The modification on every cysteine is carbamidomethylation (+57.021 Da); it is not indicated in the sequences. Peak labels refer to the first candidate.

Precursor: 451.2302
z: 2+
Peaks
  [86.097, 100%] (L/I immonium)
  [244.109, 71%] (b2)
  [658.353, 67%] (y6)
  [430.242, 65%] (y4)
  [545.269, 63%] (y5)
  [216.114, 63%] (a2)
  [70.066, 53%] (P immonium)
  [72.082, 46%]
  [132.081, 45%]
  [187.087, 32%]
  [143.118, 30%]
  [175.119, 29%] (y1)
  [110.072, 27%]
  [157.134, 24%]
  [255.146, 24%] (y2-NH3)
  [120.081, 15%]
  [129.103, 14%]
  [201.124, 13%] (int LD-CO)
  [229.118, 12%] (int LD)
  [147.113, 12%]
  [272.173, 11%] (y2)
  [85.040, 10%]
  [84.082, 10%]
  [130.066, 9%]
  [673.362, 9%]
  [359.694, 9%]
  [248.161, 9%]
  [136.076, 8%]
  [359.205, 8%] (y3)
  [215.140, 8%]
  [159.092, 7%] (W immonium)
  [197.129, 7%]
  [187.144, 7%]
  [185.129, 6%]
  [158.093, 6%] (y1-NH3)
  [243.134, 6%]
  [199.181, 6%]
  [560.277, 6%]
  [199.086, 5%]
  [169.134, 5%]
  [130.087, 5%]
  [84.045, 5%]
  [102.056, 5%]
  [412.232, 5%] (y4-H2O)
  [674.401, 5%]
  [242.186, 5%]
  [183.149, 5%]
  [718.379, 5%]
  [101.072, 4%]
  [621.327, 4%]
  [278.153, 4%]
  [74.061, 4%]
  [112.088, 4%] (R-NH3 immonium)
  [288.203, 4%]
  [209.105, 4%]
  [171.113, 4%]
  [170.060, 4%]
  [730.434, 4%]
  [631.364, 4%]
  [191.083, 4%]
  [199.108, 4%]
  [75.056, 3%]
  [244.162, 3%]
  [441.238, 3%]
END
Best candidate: GWLDASPR
Chance of being right: 99%
Competing matches: n/a
Precursor mass error: +0.5 ppm
Matched intensity: 57%
Taxon: Streptomyces rimosus

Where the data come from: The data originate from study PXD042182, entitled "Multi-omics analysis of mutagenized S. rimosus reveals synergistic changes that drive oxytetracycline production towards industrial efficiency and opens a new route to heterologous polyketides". Sample organism: Streptomyces rimosus subsp. rimosus. Recorded for this sample: material: cells. Protease: trypsin. For these measurements the instrument was Q Exactive HF. Fragment peaks have been charge-reduced to 1+ wherever their charge could be determined.